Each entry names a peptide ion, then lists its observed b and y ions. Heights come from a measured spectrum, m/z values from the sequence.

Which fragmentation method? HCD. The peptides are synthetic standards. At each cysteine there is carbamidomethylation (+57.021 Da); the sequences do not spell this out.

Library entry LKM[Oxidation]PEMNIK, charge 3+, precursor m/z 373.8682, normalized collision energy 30
147.113, 942 y1+
195.114, 165 b3++
242.186, 357 b2+
260.197, 358 y2+
308.162, 36 b5++
366.191, 63 y6++
374.240, 452 y3+
389.222, 172 b3+
503.757, 581 y8++
505.280, 680 y4+
615.317, 50 b5+
731.376, 999 y6+
878.411, 162 y7+

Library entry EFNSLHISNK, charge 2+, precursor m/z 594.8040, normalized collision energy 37
147.113, 430 y1+
261.156, 353 y2+
277.118, 250 b2+
299.669, 125 y5++
348.188, 999 y3+
356.211, 25 y6++
391.161, 68 b3+
399.727, 67 y7++
456.749, 81 y8++
461.272, 578 y4+
478.193, 63 b4+
530.283, 59 y9++
591.277, 24 b5+
598.331, 607 y5+
728.336, 111 b6+
798.447, 236 y7+
841.420, 24 b7+
912.490, 253 y8+
928.452, 10 b8+
1042.495, 14 b9+
1059.558, 14 y9+

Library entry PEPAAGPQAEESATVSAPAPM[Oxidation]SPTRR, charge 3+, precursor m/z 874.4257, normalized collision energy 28
175.119, 49 y1+
227.103, 427 b2+
324.155, 56 b3+
395.193, 63 b4+
430.724, 35 y7++
466.230, 102 b5+
514.769, 77 y9++
523.251, 61 b6+
593.803, 50 y11++
643.338, 28 y12++
772.896, 71 y15++
837.417, 64 y16++
901.939, 170 y17++
937.457, 185 y18++
1001.487, 50 y19++
1050.013, 482 y20++
1078.524, 999 y21++
1114.042, 416 y22++
1149.561, 187 y23++
1198.087, 802 y24++

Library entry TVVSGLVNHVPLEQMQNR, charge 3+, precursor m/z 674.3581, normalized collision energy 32
175.119, 67 y1+
201.123, 640 b2+
289.162, 14 y2+
300.192, 74 b3+
417.220, 21 y3+
548.261, 44 y4+
626.317, 35 y10++
676.320, 97 y5+
683.338, 53 y11++
732.872, 21 y12++
789.414, 33 y13++
817.925, 89 y14++
861.441, 242 y15++
907.500, 22 b9+
910.975, 410 y16++
918.446, 38 y7+
1015.499, 999 y8+
1114.567, 141 y9+
1251.626, 72 y10+
1365.669, 47 y11+